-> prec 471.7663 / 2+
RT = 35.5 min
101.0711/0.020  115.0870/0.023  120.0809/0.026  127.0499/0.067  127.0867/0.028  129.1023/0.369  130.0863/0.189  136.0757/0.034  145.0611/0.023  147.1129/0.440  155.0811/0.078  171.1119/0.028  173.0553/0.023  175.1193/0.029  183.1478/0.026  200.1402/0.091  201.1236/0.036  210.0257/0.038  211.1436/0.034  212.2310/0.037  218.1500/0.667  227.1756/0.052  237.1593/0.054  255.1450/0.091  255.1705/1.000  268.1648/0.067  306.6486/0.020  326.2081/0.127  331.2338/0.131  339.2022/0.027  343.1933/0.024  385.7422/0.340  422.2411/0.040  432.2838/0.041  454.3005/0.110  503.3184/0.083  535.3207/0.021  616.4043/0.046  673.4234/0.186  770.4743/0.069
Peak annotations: 147.1129: y1, 218.1500: y2, 331.2338: y3, 432.2838: y4, 503.3184: y5, 616.4043: y6, 673.4234: y7, 770.4743: y8, 385.7422: y8(2+), 173.0553: b2, 129.1023: y1-H2O, 130.0863: y1-NH3, 200.1402: y2-H2O, 201.1236: y2-NH3, 145.0611: a2, 127.0867: int PG-CO, 155.0811: int PG, 171.1119: int GL, 268.1648: int PGL, 339.2022: int PGLA
What it could be: {"GDPGLATIAK": 0.99}
Modifications: none
Monoisotopic mass: 941.5182 Da
Precursor mass error: -0.2 ppm
Backbone bonds with an ion: 8 of 9
Source protein: Gamma-aminobutyric acid receptor subunit alpha-1 (Gabra1, P62812)
Position in protein: 381-390
Order not shown by the fragments: G1-D2

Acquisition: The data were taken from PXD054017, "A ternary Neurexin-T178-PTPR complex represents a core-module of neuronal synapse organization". The study covers Mus musculus and Rattus norvegicus. Experimental condition: genotype: T178B knockdown (shRNA); treatment: affinity purification with anti-PTPRS; method: Q Exactive HF-X, HCD top25. Digestion: trypsin.